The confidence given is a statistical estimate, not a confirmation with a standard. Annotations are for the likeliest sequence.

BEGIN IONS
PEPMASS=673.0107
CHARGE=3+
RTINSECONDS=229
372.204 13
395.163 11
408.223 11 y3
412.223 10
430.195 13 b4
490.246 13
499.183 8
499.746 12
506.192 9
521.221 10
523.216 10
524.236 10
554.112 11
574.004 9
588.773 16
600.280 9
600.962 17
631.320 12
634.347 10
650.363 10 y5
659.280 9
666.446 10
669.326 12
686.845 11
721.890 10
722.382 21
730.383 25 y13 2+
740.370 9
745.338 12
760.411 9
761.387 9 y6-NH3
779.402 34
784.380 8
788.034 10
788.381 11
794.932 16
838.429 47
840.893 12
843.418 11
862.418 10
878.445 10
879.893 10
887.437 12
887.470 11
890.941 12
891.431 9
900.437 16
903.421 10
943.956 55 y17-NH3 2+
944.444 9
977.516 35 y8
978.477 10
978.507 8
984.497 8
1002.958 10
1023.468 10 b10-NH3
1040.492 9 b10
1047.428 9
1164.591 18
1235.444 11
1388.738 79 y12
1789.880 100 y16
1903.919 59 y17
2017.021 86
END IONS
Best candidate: LNDSQAPKADAQQNKFNK
Match probability: 90%
Calculated monoisotopic mass: 2016.0025 Da
Matched intensity: 37%
Bonds covered: 8 of 17
Protein: Immunoglobulin G-binding protein A (spa, P38507)
Taxon: Staphylococcus aureus
Residues the ladder does not order: D3-S4, P7-D10, A11-Q13, N14-K15, F16-K18

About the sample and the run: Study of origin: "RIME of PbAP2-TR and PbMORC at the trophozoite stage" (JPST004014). The sample derives from Plasmodium berghei. Sample details: material: parasites from infected mouse whole blood; time: 12 h post infection (trophozoite stage); extract: anti-GFP chromatin immunoprecipitation (RIME). Protease: trypsin.